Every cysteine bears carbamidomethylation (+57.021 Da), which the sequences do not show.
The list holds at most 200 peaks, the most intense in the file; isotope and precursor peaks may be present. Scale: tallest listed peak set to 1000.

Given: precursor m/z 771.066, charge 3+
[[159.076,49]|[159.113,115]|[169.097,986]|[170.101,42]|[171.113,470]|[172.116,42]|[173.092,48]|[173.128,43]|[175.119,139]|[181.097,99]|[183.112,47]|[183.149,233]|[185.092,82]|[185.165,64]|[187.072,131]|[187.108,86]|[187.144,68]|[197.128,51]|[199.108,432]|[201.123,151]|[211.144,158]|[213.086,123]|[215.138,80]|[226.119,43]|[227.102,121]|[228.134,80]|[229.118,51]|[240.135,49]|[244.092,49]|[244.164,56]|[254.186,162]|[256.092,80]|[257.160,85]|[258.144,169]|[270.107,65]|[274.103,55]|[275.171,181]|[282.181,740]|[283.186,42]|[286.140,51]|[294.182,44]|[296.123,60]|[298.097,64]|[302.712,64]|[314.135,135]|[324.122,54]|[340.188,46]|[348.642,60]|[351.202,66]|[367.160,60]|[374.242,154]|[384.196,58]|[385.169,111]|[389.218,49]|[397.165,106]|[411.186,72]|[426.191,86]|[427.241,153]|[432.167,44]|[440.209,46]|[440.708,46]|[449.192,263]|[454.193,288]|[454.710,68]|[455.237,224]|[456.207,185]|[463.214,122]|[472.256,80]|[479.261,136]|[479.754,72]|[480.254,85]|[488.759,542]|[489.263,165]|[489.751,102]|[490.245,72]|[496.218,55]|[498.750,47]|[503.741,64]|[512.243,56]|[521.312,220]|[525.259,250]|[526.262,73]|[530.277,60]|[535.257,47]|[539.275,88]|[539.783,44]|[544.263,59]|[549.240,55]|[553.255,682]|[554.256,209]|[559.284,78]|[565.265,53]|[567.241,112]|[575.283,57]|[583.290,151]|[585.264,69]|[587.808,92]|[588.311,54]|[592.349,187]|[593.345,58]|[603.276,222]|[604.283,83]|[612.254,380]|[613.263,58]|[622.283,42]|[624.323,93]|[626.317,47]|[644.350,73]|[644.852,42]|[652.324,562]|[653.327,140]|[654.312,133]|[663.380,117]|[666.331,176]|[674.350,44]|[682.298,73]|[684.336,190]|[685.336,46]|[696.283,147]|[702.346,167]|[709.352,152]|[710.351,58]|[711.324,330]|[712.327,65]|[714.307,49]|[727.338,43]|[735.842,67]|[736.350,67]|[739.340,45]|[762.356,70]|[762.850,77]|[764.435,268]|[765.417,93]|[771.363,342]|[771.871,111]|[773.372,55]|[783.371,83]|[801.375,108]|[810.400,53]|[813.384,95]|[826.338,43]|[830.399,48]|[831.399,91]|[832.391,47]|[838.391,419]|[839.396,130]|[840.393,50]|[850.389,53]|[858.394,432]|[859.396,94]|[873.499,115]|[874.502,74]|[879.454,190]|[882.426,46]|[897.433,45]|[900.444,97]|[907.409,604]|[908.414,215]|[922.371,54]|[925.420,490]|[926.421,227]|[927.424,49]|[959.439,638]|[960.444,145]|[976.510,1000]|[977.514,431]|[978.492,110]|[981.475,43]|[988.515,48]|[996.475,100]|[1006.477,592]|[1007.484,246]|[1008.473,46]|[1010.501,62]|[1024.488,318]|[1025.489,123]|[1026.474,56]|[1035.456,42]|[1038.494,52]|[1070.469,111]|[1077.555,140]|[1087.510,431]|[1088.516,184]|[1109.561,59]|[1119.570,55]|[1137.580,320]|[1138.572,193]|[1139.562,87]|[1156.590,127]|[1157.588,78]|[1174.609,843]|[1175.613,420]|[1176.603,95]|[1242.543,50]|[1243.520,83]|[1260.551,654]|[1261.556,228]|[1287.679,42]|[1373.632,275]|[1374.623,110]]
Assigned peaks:
- y2 +QK, 275.171
- y3 +V, 374.242
- y4 +F, 521.312
- y5 +A, 592.349
- y6 +A, 663.380
- y7 +T, 764.435
- y8 +D, 879.454
- y9 +P, 976.510
- y9²⁺, 488.759
- y10 +T, 1077.555
- y10²⁺, 539.275
- y11 +P, 1174.609
- y11²⁺, 587.808
- y12 +L, 1287.679
- y12²⁺, 644.350
- b4, 454.193
- b5 +V, 553.255
- b6 +V, 652.324
- b7 +G, 709.352
- b8 +E, 838.391
- b9 +S, 925.420
- b9²⁺, 463.214
- b10 +V, 1024.488
- b11 +L, 1137.580
- y2-H2O, 257.160
- y2-NH3, 258.144
- y9-H2O²⁺, 479.754
- y10-H2O²⁺, 530.277
- y11-H2O, 1156.590
- b9-H2O, 907.409
- b10-H2O, 1006.477
- b10-H2O²⁺, 503.741
- b11-H2O, 1119.570
- a4, 426.191
- a5, 525.259
- int(GE-CO), 159.076
- int(SV-CO), 159.113
- int(SV-H2O), 169.097
- int(PT-CO), 171.113
- int(TA), 173.092
- int(PT-H2O), 181.097
- int(LP-CO), 183.149
- int(PD-CO), 185.092
- int(GE), 187.072
- int(SV), 187.108
- int(PT), 199.108
- int(LP), 211.144
- int(PD), 213.086
- int(VQ), 228.134
- int(GES-H2O), 256.092
- int(GES), 274.103
- int(VGE), 286.140
- int(TPD-H2O), 296.123
- int(CH), 298.097
- int(TPD), 314.135
- int(PDTA), 385.169
- int(AAFV), 389.218
- int(VCH), 397.165
- int(PTPD), 411.186
- int(PDTAA), 456.207
- int(PDTAAF), 603.276
- int(SV-H2O) M+1, 170.101
- int(PT-CO) M+1, 172.116
- y9-H2O²⁺ M+1, 480.254
- y9²⁺ M+1, 489.263
- a5 M+1, 526.262
- b5 M+1, 554.256
- y11²⁺ M+1, 588.311
- int(PDTAAF) M+1, 604.283
- y12²⁺ M+1, 644.852
- b6 M+1, 653.327
- b7 M+1, 710.351
- b8 M+1, 839.396
- b8 M+2, 840.393
- b9-H2O M+1, 908.414
- b9 M+1, 926.421
- b9 M+2, 927.424
- y9 M+1, 977.514
- b10-H2O M+1, 1007.484
- b10 M+1, 1025.489
- y11-H2O M+1, 1157.588
- y11 M+1, 1175.613
Sequence: GVCHVVGESVLPTPDTAAFVQK
Estimated probability: 0.99
Alternatives: none
PTMs: only the fixed ones
Backbone bonds with an ion: 17 of 21
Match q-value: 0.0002
From protein: ER membrane protein complex subunit 10 (CELE_Y43F8C.7, Q9XWP1)
Species: Caenorhabditis elegans
Precursor neutral mass: 2310.176 Da
Order taken from the database: G1-H4, Q21-K22

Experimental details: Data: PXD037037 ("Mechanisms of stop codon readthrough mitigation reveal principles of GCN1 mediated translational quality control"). Species in the dataset: Caenorhabditis elegans and Homo sapiens. Protein digestion was performed with trypsin. Spectra from Q Exactive HF, fragmentation method HCD.